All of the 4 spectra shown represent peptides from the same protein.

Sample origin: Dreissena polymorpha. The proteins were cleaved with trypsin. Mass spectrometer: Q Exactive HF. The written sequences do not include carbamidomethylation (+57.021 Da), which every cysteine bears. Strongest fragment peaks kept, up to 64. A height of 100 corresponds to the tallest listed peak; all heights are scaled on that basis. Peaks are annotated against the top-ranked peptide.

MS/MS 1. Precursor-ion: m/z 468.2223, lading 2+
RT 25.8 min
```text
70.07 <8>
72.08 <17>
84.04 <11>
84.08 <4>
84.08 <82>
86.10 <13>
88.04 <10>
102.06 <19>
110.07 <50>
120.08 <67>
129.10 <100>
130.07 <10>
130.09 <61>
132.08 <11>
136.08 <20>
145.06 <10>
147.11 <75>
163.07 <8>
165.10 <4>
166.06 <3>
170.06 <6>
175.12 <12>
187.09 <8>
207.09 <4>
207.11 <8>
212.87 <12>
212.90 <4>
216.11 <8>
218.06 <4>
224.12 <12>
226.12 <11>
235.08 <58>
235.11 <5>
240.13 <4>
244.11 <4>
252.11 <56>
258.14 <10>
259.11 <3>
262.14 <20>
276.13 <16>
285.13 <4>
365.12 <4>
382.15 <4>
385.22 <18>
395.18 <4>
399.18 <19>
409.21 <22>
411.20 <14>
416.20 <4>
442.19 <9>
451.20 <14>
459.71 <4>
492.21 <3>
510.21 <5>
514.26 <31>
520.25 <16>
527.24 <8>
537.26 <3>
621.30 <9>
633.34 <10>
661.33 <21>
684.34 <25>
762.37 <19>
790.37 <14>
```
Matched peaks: 84.04 [immonium Q-NH3], 84.08 [immonium K-NH3], 88.04 [immonium D], 110.07 [immonium H], 120.08 [immonium F], 129.10 [y1-H2O], 130.09 [y1-NH3], 147.11 [y1], 224.12 [a2], 235.08 [b2-NH3], 252.11 [b2], 262.14 [y2], 285.13 [int(HF)], 382.15 [b3-NH3], 399.18 [b3], 409.21 [y3], 411.20 [y6++], 459.71 [precursor-NH3++], 510.21 [b4-NH3], 527.24 [b4], 684.34 [y5]
ID: NHFQFDK
Conf.: 0.99

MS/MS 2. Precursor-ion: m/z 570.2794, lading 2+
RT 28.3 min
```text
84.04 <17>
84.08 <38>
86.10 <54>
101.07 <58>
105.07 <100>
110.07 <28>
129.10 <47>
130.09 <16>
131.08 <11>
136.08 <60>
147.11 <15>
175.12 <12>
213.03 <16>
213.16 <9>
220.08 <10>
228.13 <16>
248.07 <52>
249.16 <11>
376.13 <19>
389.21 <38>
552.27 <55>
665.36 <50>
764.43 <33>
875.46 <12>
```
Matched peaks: 84.04 [immonium Q-NH3], 84.08 [immonium K-NH3], 86.10 [immonium L/I], 101.07 [immonium Q], 129.10 [y1-H2O], 130.09 [y1-NH3], 136.08 [immonium Y], 147.11 [y1], 220.08 [a2], 228.13 [int(QV)], 248.07 [b2], 376.13 [b3], 389.21 [y4], 552.27 [y5], 665.36 [y6], 764.43 [y7], 875.46 [y8-NH3]
ID: SCQVIYGNAK
Conf.: 0.99

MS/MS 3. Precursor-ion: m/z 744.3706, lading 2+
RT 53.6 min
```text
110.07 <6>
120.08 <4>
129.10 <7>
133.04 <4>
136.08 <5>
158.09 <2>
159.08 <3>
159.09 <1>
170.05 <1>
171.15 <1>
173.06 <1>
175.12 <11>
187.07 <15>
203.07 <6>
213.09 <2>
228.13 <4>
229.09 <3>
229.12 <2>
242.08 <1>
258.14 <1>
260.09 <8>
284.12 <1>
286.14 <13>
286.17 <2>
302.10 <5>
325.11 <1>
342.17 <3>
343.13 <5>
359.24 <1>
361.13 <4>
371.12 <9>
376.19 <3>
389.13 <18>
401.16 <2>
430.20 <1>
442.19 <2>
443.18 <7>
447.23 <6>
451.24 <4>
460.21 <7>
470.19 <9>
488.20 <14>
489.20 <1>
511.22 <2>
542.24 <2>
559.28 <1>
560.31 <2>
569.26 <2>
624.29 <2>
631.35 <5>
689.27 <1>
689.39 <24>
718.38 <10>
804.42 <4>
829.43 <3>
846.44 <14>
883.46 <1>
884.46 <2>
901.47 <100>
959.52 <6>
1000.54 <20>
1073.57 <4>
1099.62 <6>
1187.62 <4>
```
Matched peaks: 158.09 [y1-NH3], 159.08 [int(GE-CO)], 173.06 [int(DG)], 175.12 [y1], 187.07 [int(GE)], 203.07 [b2], 213.09 [int(PD)], 229.12 [int(EV)], 242.08 [b3-H2O], 260.09 [b3], 286.14 [int(GEV)], 302.10 [int(DGE)], 359.24 [y3], 361.13 [a4], 371.12 [b4-H2O], 389.13 [b4], 401.16 [int(DGEV)], 451.24 [y9++], 460.21 [a5], 470.19 [b5-H2O], 488.20 [b5], 689.39 [y7], 804.42 [y8], 883.46 [y9-H2O], 901.47 [y9], 1000.54 [y10], 1099.62 [y11]
ID: SDGEVVPDGSSVLAR
Conf.: 0.99

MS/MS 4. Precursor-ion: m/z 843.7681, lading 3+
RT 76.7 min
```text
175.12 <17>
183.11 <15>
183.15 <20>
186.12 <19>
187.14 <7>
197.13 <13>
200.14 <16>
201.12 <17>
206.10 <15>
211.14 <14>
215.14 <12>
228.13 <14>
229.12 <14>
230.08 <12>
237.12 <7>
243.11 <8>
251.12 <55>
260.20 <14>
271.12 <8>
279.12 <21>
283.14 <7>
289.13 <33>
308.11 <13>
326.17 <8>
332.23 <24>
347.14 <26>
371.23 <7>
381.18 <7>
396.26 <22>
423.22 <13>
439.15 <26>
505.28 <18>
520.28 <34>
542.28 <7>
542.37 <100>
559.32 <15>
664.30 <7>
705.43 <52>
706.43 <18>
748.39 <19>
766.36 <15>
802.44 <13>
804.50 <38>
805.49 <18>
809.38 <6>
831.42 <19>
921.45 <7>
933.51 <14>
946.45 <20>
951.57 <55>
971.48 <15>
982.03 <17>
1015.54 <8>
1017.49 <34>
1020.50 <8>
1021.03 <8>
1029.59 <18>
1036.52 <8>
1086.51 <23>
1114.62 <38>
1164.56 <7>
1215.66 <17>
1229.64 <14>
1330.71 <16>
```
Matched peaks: 183.15 [int(PI-CO)], 186.12 [int(GK)], 201.12 [int(ID-CO)], 211.14 [int(PI)], 229.12 [int(ID)], 251.12 [a2], 279.12 [b2], 289.13 [int(CK)], 308.11 [int(FC)], 326.17 [int(PID)], 332.23 [y3], 381.18 [b6++], 396.26 [int(PIGK)], 423.22 [int(PPID)], 439.15 [b3], 520.28 [int(PPPID)], 542.37 [y5], 664.30 [b5], 705.43 [y6], 804.50 [y7], 933.51 [y16++], 951.57 [y8], 971.48 [b8], 982.03 [y17++], 1086.51 [b9], 1114.62 [y9], 1215.66 [y10], 1330.71 [y11]
ID: MFCKPPPIDLDTYFVYPIGKK
Conf.: 0.99
Probable co-eluting peptide: M[Oxidation]AQFSLNLNCGNFADNNDVELK (3+), giving 260.20 [y2], 347.14 [b3], 831.42 [y7], 921.45 [b8], 946.45 [y8], 1017.49 [y9]

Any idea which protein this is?
Metalloendopeptidase (DPMN_149958, A0A9D4FCS7).